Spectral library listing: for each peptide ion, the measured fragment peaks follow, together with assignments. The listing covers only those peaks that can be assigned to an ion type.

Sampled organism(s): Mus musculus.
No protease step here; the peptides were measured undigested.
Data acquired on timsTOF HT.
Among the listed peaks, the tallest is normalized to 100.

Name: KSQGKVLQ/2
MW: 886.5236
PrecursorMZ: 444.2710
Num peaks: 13
260.162 8 y2
314.181 8 internal-QGK
326.187 10 b3-H2O
413.250 8 internal-QGKV
435.761 23 precursor-NH3^2
529.308 25 b5
544.347 40 y5
600.379 12 a6
610.366 34 b6-H2O
628.376 17 b6
724.431 8 b7-NH3
741.461 74 b7
759.436 100 y7
Assignment confidence: near certain, 99%